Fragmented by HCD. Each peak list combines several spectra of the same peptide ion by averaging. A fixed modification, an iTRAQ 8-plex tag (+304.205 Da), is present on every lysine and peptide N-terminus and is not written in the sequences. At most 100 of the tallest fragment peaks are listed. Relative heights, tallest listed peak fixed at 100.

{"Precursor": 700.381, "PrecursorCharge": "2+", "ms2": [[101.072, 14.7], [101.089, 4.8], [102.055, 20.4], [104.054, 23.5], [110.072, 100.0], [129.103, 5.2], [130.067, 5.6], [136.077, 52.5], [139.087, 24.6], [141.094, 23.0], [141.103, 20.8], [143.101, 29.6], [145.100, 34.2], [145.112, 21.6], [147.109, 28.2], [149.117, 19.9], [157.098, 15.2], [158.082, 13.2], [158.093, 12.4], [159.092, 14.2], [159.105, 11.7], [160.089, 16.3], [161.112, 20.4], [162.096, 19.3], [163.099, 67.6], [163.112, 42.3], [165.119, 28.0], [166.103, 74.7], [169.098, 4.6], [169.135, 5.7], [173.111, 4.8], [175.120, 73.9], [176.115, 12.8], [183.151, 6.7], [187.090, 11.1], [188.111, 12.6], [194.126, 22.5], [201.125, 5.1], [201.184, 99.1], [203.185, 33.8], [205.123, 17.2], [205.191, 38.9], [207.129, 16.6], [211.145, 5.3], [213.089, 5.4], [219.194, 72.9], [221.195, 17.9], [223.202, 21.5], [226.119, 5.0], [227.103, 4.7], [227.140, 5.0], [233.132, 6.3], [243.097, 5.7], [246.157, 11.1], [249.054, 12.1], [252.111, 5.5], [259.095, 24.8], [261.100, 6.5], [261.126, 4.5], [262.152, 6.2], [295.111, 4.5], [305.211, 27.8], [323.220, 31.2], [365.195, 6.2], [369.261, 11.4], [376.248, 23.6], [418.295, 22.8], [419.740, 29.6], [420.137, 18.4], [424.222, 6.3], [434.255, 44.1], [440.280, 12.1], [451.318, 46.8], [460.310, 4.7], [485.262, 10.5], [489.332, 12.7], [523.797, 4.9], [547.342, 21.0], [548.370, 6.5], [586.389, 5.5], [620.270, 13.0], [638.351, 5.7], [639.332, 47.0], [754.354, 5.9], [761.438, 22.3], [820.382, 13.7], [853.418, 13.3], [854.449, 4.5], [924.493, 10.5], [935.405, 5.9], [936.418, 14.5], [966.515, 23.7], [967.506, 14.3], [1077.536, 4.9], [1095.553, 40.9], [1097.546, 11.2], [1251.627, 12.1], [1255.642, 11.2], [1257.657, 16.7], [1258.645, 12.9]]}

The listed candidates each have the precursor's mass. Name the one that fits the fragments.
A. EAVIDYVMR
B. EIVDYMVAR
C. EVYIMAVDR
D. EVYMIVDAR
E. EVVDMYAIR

B fits best. Compare the matched b and y ions: 3 for A, 10 for B, 3 for C, 4 for D and 3 for E.

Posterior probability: 0.99
Explained peaks:
m/z 175.120: y1
m/z 246.157: y2
m/z 639.332: y5
m/z 754.354: y6
m/z 853.418: y7
m/z 966.515: y8
m/z 434.255: b1
m/z 547.342: b2
m/z 761.438: b4
m/z 924.493: b5
m/z 158.093: y1-NH3
m/z 102.055: imm. E
m/z 104.054: imm. M
m/z 136.077: imm. Y
m/z 305.211: cleaved tag
m/z 967.506: y8 isotope